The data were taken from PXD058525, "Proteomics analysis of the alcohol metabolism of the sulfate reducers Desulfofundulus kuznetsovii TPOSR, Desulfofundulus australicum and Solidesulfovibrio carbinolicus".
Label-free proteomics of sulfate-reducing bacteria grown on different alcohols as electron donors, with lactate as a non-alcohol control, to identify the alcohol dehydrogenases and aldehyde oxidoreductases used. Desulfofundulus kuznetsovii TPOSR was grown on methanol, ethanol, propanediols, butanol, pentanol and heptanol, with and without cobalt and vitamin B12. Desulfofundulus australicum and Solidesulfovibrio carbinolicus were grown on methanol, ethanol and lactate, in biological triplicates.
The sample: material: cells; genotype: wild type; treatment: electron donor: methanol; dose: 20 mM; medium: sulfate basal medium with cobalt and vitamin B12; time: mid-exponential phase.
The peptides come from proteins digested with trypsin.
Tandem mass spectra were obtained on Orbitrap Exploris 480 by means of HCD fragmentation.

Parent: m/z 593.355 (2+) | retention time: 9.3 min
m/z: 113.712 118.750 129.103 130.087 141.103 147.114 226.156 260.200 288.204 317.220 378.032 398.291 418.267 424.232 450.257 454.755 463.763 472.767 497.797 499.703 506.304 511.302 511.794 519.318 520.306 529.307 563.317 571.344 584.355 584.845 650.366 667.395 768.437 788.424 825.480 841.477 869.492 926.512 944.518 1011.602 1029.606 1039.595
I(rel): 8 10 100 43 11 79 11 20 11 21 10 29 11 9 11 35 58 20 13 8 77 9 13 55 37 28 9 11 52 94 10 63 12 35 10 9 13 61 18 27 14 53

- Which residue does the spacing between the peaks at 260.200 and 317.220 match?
  Taking the difference yields 57.020, in agreement with glycine (G), residue mass 57.021.

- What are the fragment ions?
  y1 147.114 | y2 260.200 | y3 317.220 | y4 418.267 | y5 519.318 | y8 788.424 | y10 1029.606 | b3 398.291 | b6 667.395 | b7 768.437 | b8 869.492 | b9 926.512 | b9 2+ 463.763 | b10 1039.595 | b10 2+ 520.306 | y1-H2O 129.103 | y1-NH3 130.087 | y9-NH3 2+ 450.257 | y10-H2O 1011.602 | y10-H2O 2+ 506.304 | b6-NH3 650.366 | b9-H2O 2+ 454.755 | b10-H2O 2+ 511.302 | b10-NH3 2+ 511.794 | p-H2O 2+ 584.355 | p-NH3 2+ 584.845 | internal KP 226.156

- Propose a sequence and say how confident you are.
  RLKPGDTTGIK
Posterior probability: 99%

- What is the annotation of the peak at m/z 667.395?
  Ion: b6. m/z: 667.395. Corresponds to the first 6 residues (RLKPGD), charge 1+.